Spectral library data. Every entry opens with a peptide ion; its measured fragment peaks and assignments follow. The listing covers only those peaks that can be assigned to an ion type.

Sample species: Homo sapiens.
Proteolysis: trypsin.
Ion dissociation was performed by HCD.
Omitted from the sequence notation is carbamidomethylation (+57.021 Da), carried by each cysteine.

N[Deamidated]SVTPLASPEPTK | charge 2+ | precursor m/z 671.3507
m/z=129.102, i=2, annotation=y1-H2O+
m/z=147.113, i=4, annotation=y1+
m/z=169.097, i=2, annotation=internal SV-H2O
m/z=183.149, i=11, annotation=internal PL-CO
m/z=185.055, i=3, annotation=b2-H2O+
m/z=187.107, i=2, annotation=internal SV
m/z=201.123, i=4, annotation=internal VT
m/z=203.066, i=4, annotation=b2+
m/z=211.144, i=7, annotation=internal PL
m/z=238.118, i=3, annotation=internal ASP-H2O
m/z=256.129, i=3, annotation=internal ASP
m/z=284.123, i=20, annotation=b3-H2O+
m/z=302.133, i=9, annotation=b3+
m/z=345.212, i=16, annotation=y3+
m/z=375.186, i=11, annotation=a4+
m/z=385.172, i=20, annotation=b4-H2O+
m/z=403.182, i=28, annotation=b4+
m/z=470.262, i=25, annotation=y9++
m/z=520.785, i=10, annotation=y10++
m/z=571.307, i=10, annotation=y5+
m/z=595.308, i=4, annotation=b6-H2O+
m/z=658.339, i=12, annotation=y6+
m/z=729.378, i=13, annotation=y7+
m/z=842.458, i=4, annotation=y8+
m/z=921.501, i=3, annotation=y9-H2O+
m/z=939.515, i=100, annotation=y9+
m/z=1040.564, i=14, annotation=y10+
P(correct): 99%

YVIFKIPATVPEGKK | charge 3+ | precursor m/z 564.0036
m/z=120.081, i=2, annotation=imm. F
m/z=129.103, i=22, annotation=y1-H2O+
m/z=136.076, i=39, annotation=imm. Y
m/z=147.113, i=3, annotation=y1+
m/z=169.097, i=2, annotation=internal PA
m/z=186.124, i=4, annotation=internal GK
m/z=199.108, i=2, annotation=internal PE-CO
m/z=227.103, i=4, annotation=internal PE
m/z=233.165, i=4, annotation=internal IF-CO
m/z=235.144, i=100, annotation=a2+
m/z=261.160, i=4, annotation=internal IF
m/z=263.139, i=42, annotation=b2+
m/z=270.661, i=3, annotation=y5-H2O++
m/z=276.171, i=10, annotation=internal FK
m/z=279.666, i=12, annotation=y5++
m/z=284.125, i=2, annotation=internal PEG
m/z=332.230, i=8, annotation=y3+
m/z=376.224, i=5, annotation=b3+
m/z=389.255, i=20, annotation=internal IFK
m/z=412.220, i=11, annotation=internal PEGK
m/z=461.273, i=3, annotation=y4+
m/z=463.770, i=5, annotation=y9++
m/z=502.340, i=40, annotation=internal IFKI
m/z=523.296, i=2, annotation=b4+
m/z=540.315, i=5, annotation=y5-H2O+
m/z=558.326, i=73, annotation=y5+
m/z=584.358, i=3, annotation=y11++
m/z=651.388, i=3, annotation=b5+
m/z=657.394, i=5, annotation=y6+
m/z=705.429, i=2, annotation=y13-H2O++
m/z=714.436, i=20, annotation=y13++
m/z=758.443, i=8, annotation=y7+
m/z=763.970, i=3, annotation=y14++
m/z=764.472, i=9, annotation=b6+
m/z=829.477, i=3, annotation=y8+
m/z=908.522, i=5, annotation=y9-H2O+
m/z=926.532, i=64, annotation=y9+
m/z=1015.600, i=6, annotation=b9-H2O+
m/z=1033.611, i=8, annotation=b9+
m/z=1039.618, i=8, annotation=y10+
m/z=1132.683, i=3, annotation=b10+
P(correct): 99%

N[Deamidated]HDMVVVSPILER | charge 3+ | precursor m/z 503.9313
m/z=104.053, i=15, annotation=imm. M
m/z=110.072, i=35, annotation=imm. H
m/z=158.093, i=13, annotation=y1-NH3+
m/z=175.120, i=100, annotation=y1+
m/z=225.099, i=20, annotation=a2+
m/z=253.094, i=16, annotation=b2+
m/z=314.196, i=69, annotation=y5++
m/z=357.712, i=13, annotation=y6++
m/z=368.122, i=37, annotation=b3+
m/z=417.247, i=54, annotation=y3+
m/z=499.160, i=26, annotation=b4+
m/z=530.331, i=35, annotation=y4+
m/z=580.220, i=14, annotation=b5-H2O+
m/z=598.230, i=61, annotation=b5+
m/z=627.384, i=87, annotation=y5+
m/z=697.299, i=56, annotation=b6+
m/z=714.419, i=56, annotation=y6+
m/z=813.486, i=24, annotation=y7+
P(correct): 99%

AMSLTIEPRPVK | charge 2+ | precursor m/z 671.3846
m/z=102.056, i=10, annotation=imm. E
m/z=104.054, i=13, annotation=imm. M
m/z=129.103, i=58, annotation=y1-H2O+
m/z=130.087, i=12, annotation=y1-NH3+
m/z=147.114, i=26, annotation=y1+
m/z=169.135, i=8, annotation=internal PV-CO
m/z=173.130, i=24, annotation=internal SL-CO
m/z=175.091, i=56, annotation=a2+
m/z=187.145, i=10, annotation=internal LT-CO
m/z=197.130, i=13, annotation=internal PV
m/z=201.125, i=12, annotation=internal SL
m/z=203.086, i=45, annotation=b2+
m/z=215.141, i=12, annotation=internal LT
m/z=254.163, i=11, annotation=internal PR
m/z=272.108, i=33, annotation=b3-H2O+
m/z=284.163, i=12, annotation=internal SLT-H2O
m/z=290.119, i=41, annotation=b3+
m/z=302.173, i=11, annotation=internal SLT
m/z=343.237, i=8, annotation=y3+
m/z=385.194, i=10, annotation=b4-H2O+
m/z=470.289, i=12, annotation=y8++
m/z=526.830, i=8, annotation=y9++
m/z=570.349, i=14, annotation=y10++
m/z=596.391, i=100, annotation=y5+
m/z=725.435, i=42, annotation=y6+
m/z=838.520, i=53, annotation=y7+
m/z=939.568, i=90, annotation=y8+
m/z=1052.652, i=16, annotation=y9+
m/z=1139.685, i=42, annotation=y10+
P(correct): 99%